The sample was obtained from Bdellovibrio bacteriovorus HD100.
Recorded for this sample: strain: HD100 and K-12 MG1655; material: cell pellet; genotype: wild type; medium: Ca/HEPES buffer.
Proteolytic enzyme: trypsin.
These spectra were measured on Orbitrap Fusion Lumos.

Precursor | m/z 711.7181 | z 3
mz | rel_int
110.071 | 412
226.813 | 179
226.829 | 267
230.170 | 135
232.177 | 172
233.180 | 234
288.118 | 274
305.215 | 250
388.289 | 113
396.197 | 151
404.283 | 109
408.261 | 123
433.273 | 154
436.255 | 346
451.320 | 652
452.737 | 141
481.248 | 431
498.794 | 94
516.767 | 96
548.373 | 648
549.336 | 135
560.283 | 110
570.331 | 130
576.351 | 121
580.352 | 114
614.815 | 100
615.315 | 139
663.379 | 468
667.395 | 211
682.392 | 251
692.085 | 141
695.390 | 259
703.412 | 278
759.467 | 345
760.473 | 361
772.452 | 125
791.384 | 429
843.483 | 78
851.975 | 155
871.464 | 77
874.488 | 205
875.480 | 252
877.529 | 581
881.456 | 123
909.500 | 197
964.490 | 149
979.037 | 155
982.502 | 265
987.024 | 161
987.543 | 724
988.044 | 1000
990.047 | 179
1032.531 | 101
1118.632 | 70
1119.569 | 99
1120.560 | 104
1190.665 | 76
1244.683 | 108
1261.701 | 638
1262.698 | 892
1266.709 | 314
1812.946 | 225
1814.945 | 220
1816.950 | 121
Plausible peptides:
#1 (tmtpro)-VMQSMTHHPLTDK(tmtpro) (confident)
Modifications: a TMTpro tag on the N-terminus and a TMTpro tag on K13
Elemental formula: C80[13C]14H155N21[15N]4O26S2
Mass error: -2.0 ppm
Bond coverage: 8 of 12
Protein match: Probable transaldolase (tal, Q6MRM6)
Species: Bdellovibrio bacteriovorus
Neutral mass: 2132.132 Da
Fragment assignments: 110.071 (immonium H), 305.215 (intact tag), 404.283 (b(1)), 451.320 (y(1)), 498.794 (y(6)-H2O^2), 560.283 (b(7)^2), 663.379 (b(3)), 667.395 (y(3)), 877.529 (y(5)), 881.456 (b(5)), 964.490 (b(6)-H2O), 982.502 (b(6)), 1119.569 (b(7))